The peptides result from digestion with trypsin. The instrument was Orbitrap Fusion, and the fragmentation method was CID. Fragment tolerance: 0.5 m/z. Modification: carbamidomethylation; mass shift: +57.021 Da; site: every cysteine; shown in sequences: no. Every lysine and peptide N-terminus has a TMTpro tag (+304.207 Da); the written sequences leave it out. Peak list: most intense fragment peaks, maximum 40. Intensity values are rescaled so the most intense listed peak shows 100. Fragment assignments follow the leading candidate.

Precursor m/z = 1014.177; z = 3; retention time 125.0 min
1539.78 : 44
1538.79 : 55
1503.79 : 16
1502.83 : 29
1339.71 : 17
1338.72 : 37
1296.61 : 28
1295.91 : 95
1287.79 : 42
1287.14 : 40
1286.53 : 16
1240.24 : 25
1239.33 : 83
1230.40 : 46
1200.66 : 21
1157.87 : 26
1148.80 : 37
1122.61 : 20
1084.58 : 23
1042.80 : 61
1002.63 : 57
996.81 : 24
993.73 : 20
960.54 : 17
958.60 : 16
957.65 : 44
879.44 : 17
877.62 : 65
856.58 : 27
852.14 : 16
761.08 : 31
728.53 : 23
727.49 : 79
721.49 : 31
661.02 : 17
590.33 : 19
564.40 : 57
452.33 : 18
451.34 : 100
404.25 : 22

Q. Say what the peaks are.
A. 451.34 y1; 564.40 y2; 727.49 y3; 856.58 y4; 957.65 y5; 1200.66 y7; 1287.79 y8; 1502.83 y10; 852.14 y12++; 404.25 b1; 590.33 b3; 721.49 b4; 879.44 b6; 1122.61 b8; 1338.72 b10; 1538.79 b12; 877.62 b14++; 1042.80 b17++; 1157.87 b19++; 1239.33 b20++; 1295.91 b21++; 761.08 b12-H2O++; 1148.80 b19-H2O++; 1230.40 b20-H2O++; 452.33 y1 isotope; 728.53 y3 isotope; 958.60 y5 isotope; 1339.71 b10 isotope; 1503.79 y10 isotope; 1539.78 b12 isotope

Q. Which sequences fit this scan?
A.
1) VSVMGTDQSESINTSNETEYLK (99%)

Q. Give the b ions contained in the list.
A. b1, b3, b4, b6, b8, b10, b12, b14, b17, b19, b20 and b21.

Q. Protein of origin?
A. CDK5 regulatory subunit-associated protein 2 (CDK5RAP2, Q96SN8), residues 1092 to 1113.

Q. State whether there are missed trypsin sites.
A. It has none.